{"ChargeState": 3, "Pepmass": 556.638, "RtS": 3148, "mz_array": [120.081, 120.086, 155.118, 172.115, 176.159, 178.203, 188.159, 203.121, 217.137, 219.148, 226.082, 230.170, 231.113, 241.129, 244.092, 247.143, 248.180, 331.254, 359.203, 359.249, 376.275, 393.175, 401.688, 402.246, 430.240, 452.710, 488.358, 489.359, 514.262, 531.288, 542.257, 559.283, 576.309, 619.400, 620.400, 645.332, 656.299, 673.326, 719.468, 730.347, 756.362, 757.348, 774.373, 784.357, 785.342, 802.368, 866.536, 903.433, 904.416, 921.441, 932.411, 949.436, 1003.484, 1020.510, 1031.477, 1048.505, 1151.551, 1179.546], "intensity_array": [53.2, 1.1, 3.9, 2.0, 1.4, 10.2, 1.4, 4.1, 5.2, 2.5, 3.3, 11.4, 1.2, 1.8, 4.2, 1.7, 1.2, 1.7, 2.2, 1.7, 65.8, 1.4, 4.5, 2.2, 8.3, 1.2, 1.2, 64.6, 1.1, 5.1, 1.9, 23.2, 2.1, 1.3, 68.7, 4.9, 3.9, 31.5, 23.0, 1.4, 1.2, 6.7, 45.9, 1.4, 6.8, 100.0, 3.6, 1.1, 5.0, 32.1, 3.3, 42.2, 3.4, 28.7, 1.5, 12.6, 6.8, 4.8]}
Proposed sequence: RTTAENEFVMLK(+229.16), probability 0.99
Modified residues: a TMT 6/10/11-plex tag on K12; Matched intensity: 92%; Bond coverage: 9 of 11; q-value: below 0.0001; Order not fixed by the main ion series: R1-T3
Annotated peaks:
immonium F 120.081
internal FV-CO 219.148
internal EN-H2O 226.082
tag ion 230.170
b2-NH3 241.129
internal EN 244.092
internal FV 247.143
b3 359.203
y1-NH3 359.249
y1 376.275
b7-NH3++ 393.175
b7++ 401.688
a4 402.246
b4 430.240
y2 489.359
a5 531.288
b5-NH3 542.257
b5 559.283
y3 620.400
a6 645.332
b6-NH3 656.299
b6 673.326
y4 719.468
a7 774.373
b7-H2O 784.357
b7-NH3 785.342
b7 802.368
y5 866.536
a8 921.441
b8-NH3 932.411
b8 949.436
a9 1020.510
b9-NH3 1031.477
b9 1048.505
a10 1151.551
b10 1179.546

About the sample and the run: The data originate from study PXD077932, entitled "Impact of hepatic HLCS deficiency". Sample organism: Mus musculus. Experimental condition: run type: fraction series; material: liver; genotype: Hlcs floxed; time: 24 h fasted; tmt mix: eGFP-injected control and iCre-injected Hlcs liver knockout; fraction: 16. Proteins were digested with trypsin. Instrument: Orbitrap Fusion Lumos, HCD.